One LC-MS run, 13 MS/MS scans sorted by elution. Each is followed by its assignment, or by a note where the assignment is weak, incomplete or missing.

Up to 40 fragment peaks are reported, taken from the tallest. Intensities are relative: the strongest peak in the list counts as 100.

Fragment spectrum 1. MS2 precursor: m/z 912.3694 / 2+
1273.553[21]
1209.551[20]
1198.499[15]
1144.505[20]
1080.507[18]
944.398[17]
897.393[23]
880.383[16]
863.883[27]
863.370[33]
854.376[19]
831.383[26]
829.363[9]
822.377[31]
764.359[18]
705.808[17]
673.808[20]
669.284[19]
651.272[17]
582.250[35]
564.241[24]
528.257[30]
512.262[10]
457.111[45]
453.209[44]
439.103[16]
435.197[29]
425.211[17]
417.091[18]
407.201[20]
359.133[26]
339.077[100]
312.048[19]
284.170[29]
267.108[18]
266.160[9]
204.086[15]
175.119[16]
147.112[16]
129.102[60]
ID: ESVHESIDTMS(ph)PM(ox)HK 85% or ESVHESIDT(ph)MSPM(ox)HK 10%
The fragments leave the site open.
Error: -1.3 ppm
Fragment matches (best match):
129.102 y1-H2O
147.112 y1
266.160 y2-H2O
267.108 int. HE
284.170 y2
425.211 a4
435.197 b4-H2O
453.209 b4
528.257 y4
564.241 b5-H2O
582.250 b5
651.272 b6-H2O
669.284 b6
705.808 y12-H3PO4^2
764.359 b7-H2O
829.363 y7-H3PO4
863.370 prec-H3PO4^2
897.393 b8
944.398 y8-H3PO4
1144.505 y10-H3PO4
1198.499 b11-H3PO4
1273.553 y11-H3PO4

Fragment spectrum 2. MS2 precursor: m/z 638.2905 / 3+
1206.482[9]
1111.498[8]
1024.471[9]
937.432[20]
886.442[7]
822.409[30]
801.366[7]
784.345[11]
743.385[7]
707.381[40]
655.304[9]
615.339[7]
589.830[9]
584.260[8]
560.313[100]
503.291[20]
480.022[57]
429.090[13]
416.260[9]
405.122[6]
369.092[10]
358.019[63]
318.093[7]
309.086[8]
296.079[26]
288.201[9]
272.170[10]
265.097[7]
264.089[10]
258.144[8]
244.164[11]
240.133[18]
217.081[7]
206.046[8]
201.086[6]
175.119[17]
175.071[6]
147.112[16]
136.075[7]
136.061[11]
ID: EKQDTAESSDDFGSQLR 99%
Error: +2.6 ppm
Fragment matches:
175.071 int. SS
175.119 y1
201.086 int. AE
217.081 int. DT
240.133 b2-H2O
258.144 b2
288.201 y2
318.093 int. SDD
405.122 int. SSDD
416.260 y3
503.291 y4
560.313 y5
584.260 b5-H2O
655.304 b6-H2O
707.381 y6
784.345 b7-H2O
822.409 y7
937.432 y8
1024.471 y9
1111.498 y10
1206.482 b11

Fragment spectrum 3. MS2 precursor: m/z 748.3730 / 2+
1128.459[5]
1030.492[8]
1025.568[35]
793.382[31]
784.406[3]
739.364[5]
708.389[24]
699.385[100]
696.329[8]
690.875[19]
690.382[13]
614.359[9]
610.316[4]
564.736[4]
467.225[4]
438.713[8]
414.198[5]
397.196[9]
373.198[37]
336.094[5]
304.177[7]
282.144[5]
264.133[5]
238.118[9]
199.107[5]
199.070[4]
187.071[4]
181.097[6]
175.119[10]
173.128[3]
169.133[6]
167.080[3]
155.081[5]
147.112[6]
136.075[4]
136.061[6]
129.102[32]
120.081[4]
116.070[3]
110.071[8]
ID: RFS(ph)PSQVPIQTR 90%
Error: -2.0 ppm
Fragment matches:
120.081 Imm-F
175.119 y1
304.177 b2
373.198 b3-H3PO4
614.359 y5
699.385 prec-H3PO4^2
739.364 prec-H2O^2
784.406 b7-H3PO4
1025.568 y9

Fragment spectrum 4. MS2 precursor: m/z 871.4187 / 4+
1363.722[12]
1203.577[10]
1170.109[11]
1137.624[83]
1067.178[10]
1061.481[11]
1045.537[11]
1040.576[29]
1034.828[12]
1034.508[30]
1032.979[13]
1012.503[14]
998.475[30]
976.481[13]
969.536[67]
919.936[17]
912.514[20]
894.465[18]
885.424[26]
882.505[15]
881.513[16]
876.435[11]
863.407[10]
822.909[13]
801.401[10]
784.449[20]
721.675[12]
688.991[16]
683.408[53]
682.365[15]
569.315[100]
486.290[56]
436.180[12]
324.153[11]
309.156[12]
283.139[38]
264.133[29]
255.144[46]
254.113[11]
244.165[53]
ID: SPS(ph)PPDGSPAATPEIRVNHEPEPAGGATPGATLPK 30% or S(ph)PSPPDGSPAATPEIRVNHEPEPAGGATPGATLPK 30% or SPSPPDGS(ph)PAATPEIRVNHEPEPAGGATPGATLPK 20% or SPSPPDGSPAAT(ph)PEIRVNHEPEPAGGATPGATLPK 10%
The fragments leave the site open.
Fragment matches (best match):
244.165 y2
254.113 b3-H3PO4
283.139 int. PAGG
324.153 int. PEP
569.315 y13^2
682.365 y15^2
683.408 y7
784.449 y8
912.514 y10
969.536 y11
1040.576 y12
1137.624 y13
1363.722 y15

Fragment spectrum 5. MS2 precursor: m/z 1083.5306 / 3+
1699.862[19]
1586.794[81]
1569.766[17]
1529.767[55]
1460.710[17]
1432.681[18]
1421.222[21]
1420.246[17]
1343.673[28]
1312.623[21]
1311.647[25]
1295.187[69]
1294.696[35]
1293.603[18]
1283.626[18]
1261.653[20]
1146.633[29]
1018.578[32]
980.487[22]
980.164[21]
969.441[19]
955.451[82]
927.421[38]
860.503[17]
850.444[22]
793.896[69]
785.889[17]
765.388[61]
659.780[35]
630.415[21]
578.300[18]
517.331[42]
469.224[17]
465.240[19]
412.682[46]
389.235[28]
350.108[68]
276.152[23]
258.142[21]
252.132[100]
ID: NVPAT(ph)PPRTGS(ph)PLTIGPGNDQSATEIKIEK 80% or NVPAT(ph)PPRT(ph)GSPLTIGPGNDQSATEIKIEK 5%
The fragments leave the site open.
Fragment matches (best match):
258.142 y2-H2O
276.152 y2
350.108 int. PAT(ph)
389.235 y3
465.240 b5-H3PO4
517.331 y4
630.415 y5
765.388 y14^2
793.896 y15^2
850.444 y16^2
860.503 y7
1018.578 y9
1146.633 y10
1261.653 y11
1294.696 y25-H3PO4^2
1295.187 y25-H3PO4^2 13C
1343.673 y25^2
1460.710 y27-H2O^2
1529.767 y14
1569.766 y15-NH3
1586.794 y15
1699.862 y16

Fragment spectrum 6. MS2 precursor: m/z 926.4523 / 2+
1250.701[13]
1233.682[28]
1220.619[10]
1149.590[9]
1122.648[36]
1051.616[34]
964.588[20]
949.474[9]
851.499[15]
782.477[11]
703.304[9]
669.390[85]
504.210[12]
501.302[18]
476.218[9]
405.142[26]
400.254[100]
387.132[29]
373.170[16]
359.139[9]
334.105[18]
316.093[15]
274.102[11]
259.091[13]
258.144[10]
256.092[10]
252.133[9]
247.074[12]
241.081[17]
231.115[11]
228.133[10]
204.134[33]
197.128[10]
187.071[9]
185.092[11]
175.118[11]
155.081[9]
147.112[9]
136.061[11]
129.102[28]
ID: MDSAVQASLS(ph)LPATPVGK 99%
Error: +2.8 ppm
Fragment matches:
129.102 y1-H2O
147.112 y1
197.128 int. PV
204.134 y2
228.133 int. VQ
247.074 b2
256.092 int. DSA-H2O
258.144 int. SAV
274.102 int. DSA
316.093 b3-H2O
334.105 b3
373.170 int. DSAV
387.132 b4-H2O
400.254 y4
405.142 b4
476.218 a5
501.302 y5
504.210 b5
669.390 y7
703.304 b7
782.477 y8
851.499 y9-H3PO4
949.474 y9
1051.616 y11-H3PO4
1122.648 y12-H3PO4
1149.590 y11
1220.619 y12
1250.701 y13-H3PO4

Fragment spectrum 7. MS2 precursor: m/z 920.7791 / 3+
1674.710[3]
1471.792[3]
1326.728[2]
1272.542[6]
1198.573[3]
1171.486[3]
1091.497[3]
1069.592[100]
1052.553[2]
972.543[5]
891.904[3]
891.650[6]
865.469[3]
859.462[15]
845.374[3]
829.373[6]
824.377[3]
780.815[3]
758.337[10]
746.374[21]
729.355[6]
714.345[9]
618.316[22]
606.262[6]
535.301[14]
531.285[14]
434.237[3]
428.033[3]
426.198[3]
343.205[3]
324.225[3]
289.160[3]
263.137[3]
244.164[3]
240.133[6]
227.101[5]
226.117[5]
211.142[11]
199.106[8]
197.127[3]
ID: SSQPHS(ph)PTSSLTSGGSLPLLQSPASTR 55% or SS(ph)QPHSPTSSLTSGGSLPLLQSPASTR 10% or S(ph)SQPHSPTSSLTSGGSLPLLQSPASTR 10% or anything else 25%
The fragments leave the site open.
Fragment matches (best match):
199.106 int. PT
211.142 int. LP
226.117 int. QP
324.225 int. LPL
434.237 y4
531.285 y5
535.301 y10^2
606.262 b6-H3PO4
618.316 y6
746.374 y7
780.815 b16-H2O^2
859.462 y8
972.543 y9
1069.592 y10
1091.497 b11-H3PO4
1326.728 y13

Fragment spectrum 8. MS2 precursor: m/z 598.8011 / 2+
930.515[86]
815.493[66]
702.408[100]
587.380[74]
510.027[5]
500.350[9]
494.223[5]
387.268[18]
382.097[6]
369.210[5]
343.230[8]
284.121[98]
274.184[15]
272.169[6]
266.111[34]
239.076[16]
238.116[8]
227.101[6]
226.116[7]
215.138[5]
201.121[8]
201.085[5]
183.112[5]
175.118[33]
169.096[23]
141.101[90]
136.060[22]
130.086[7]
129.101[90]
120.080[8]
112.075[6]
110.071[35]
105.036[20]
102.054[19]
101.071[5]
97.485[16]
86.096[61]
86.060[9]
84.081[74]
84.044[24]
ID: S(ph)VDLDSLIVR 99%
Error: +2.2 ppm
Fragment matches:
86.096 Imm-L/I
169.096 b2-H3PO4
175.118 y1
183.112 int. SL-H2O
201.121 int. SL
239.076 a2
274.184 y2
284.121 b3-H3PO4
382.097 b3
387.268 y3
500.350 y4
587.380 y5
702.408 y6
815.493 y7
930.515 y8

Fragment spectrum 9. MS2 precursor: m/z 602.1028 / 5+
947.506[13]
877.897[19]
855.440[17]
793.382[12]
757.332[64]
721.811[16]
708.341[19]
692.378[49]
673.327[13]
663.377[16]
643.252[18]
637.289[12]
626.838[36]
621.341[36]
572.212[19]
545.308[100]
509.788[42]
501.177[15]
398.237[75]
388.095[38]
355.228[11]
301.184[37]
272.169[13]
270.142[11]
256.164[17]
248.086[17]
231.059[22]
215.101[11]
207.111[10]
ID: VDSS(ph)VERHHLMAALGAYAAQRPPAPPGK 45% or VDS(ph)SVERHHLMAALGAYAAQRPPAPPGK 45%
The fragments leave the site open.
Fragment matches (best match):
215.101 b2
256.164 int. AAL
301.184 y3
398.237 y4
509.788 y10^2
545.308 y11^2
626.838 y12^2
663.377 y7
708.341 b13-H3PO4^2
721.811 b12^2
757.332 b13^2
877.897 b16^2

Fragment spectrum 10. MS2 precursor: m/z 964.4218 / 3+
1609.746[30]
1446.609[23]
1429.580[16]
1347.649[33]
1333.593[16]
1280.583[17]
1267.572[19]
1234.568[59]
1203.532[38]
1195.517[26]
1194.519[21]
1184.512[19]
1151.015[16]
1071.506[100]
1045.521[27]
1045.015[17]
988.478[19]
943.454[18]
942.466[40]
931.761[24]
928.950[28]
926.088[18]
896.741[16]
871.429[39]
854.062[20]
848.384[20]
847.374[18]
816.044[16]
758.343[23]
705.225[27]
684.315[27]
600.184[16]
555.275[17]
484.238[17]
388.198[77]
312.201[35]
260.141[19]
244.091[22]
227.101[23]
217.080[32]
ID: KMGAPESGLAEYLFDKHTLGDS(ph)DNES 65% or KMGAPESGLAEYLFDKHTLGDSDNES(ph) 25%
The fragments leave the site open.
Fragment matches (best match):
217.080 y2-H2O
227.101 int. PE
244.091 int. NE
260.141 b2
388.198 b4
484.238 int. PESGL
555.275 int. PESGLA
705.225 y7-H3PO4
758.343 b8
871.429 b9
928.950 b17-H2O^2
931.761 prec-H3PO4^3
942.466 b10
988.478 b18^2
1045.015 b19^2
1045.521 b19^2 13C
1071.506 b11
1184.512 y11-H3PO4
1203.532 y22-H3PO4^2
1234.568 b12
1347.649 b13
1446.609 y13-H3PO4
1609.746 b15

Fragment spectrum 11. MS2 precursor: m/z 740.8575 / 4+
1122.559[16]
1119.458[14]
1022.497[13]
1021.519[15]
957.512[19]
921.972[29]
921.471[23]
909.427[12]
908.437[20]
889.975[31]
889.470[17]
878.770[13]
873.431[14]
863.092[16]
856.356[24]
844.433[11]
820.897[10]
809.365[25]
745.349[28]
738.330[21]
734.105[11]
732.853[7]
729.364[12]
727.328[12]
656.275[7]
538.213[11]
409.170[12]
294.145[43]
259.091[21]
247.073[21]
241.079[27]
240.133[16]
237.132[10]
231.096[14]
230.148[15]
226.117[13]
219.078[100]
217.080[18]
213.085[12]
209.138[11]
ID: DMQGTEEEKAPPALFGHTLVASLEDM(ox)K 90%
Error: +2.2 ppm
Fragment matches:
213.085 int. TE-H2O
219.078 a2
230.148 y2-CH4SO
231.096 int. TE
241.079 int. EE-H2O
247.073 b2
259.091 int. EE
294.145 y2
409.170 y3
538.213 y4
738.330 y6
809.365 y7
844.433 y8-CH4SO
889.470 y17-CH4SO^2
889.975 y17-CH4SO^2 13C
908.437 y8
921.471 y17^2
921.972 y17^2 13C
957.512 y9-CH4SO
1021.519 y9
1119.458 b10
1122.559 y10

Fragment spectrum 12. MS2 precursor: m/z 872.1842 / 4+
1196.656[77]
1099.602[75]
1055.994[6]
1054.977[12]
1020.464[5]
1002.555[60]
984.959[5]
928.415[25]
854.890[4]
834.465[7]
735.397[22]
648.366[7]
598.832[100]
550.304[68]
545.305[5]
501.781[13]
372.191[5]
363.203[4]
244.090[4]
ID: ISKFS(ph)PIEEAKDVESDLASYPPPAVSSSLVSR 70% or IS(ph)KFSPIEEAKDVESDLASYPPPAVSSSLVSR 15% or anything else 15%
The fragments leave the site open.
Fragment matches (best match):
363.203 int. SKF
501.781 y10^2
545.305 b5-H3PO4
550.304 y11^2
598.832 y12^2
648.366 y6
735.397 y7
834.465 y8
928.415 b16^2
984.959 b17^2
1002.555 y10
1054.977 b19-H2O^2
1099.602 y11
1196.656 y12

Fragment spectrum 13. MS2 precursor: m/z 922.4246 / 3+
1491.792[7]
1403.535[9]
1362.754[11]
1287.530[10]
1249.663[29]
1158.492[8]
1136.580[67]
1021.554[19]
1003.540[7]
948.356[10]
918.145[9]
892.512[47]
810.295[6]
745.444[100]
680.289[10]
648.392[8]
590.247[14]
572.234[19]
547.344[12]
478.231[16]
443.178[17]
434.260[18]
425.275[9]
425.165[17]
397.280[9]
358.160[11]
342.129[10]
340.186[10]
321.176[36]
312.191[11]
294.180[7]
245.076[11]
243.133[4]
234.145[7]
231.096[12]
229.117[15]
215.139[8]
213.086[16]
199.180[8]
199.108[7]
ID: ETETFSDSS(ph)PIEIIDEFPTLISSK 70% or ETETFSDS(ph)SPIEIIDEFPTLISSK 20%
The fragments leave the site open.
Fragment matches (best match):
199.108 int. PT
213.086 b2-H2O
215.139 int. TL
229.117 int. ID
231.096 b2
234.145 y2
243.133 int. IE
245.076 int. DE
294.180 int. PTL-H2O
312.191 int. PTL
321.176 y3
340.186 int. PIE
342.129 b3-H2O
358.160 int. IDE
425.275 int. PTLI
434.260 y4
443.178 b4-H2O
547.344 y5
590.247 b5-H2O
648.392 y6
745.444 y7
892.512 y8
1003.540 y9-H2O
1021.554 y9
1136.580 y10
1249.663 y11
1362.754 y12
1403.535 b12
1491.792 y13

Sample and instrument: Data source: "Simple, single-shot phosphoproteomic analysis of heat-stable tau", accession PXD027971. Organisms in this study: Macaca mulatta and Rattus norvegicus. Conditions of this sample: material: dorsolateral prefrontal cortex; time: 7 years of age; age group: young; extract: heat-stable fraction, TiO2 phosphopeptide enrichment. The proteins had been digested by trypsin. Run on Q Exactive.